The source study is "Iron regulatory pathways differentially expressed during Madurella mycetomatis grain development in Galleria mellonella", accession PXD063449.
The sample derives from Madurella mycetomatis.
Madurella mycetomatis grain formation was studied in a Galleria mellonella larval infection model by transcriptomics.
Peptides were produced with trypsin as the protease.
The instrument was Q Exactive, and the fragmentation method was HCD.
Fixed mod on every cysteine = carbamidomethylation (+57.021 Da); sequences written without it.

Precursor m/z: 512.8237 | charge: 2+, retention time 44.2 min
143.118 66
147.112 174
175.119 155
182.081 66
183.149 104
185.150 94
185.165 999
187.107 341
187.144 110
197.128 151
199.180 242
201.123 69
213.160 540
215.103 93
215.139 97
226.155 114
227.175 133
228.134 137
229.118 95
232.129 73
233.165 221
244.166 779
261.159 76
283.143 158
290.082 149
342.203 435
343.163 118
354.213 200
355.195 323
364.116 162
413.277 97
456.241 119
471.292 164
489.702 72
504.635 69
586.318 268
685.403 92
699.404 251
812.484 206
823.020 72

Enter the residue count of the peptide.
Residue count: 9.

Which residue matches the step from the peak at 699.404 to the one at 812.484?
The step is 113.080; leucine or isoleucine (L/I) has residue mass 113.084 and matches it.

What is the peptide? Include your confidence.
LVIIDVQPK (prob. 0.99)

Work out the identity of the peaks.
y1 (147.112), a2 (185.165), int DV-CO (187.107), int II-CO (199.180), int ID-CO (201.123), b2 (213.160), int DV (215.103), y2-H2O (226.155), int II (227.175), int VQ (228.134), int ID (229.118), y2 (244.166), int IID (342.203), int DVQ (343.163), y3-H2O (354.213), y3-NH3 (355.195), int IDVQ (456.241), y4 (471.292), y5 (586.318), y6 (699.404), y7 (812.484)

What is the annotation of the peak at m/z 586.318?
The peak at m/z 586.318 is y5: the last 5 residues (DVQPK), charge 1+.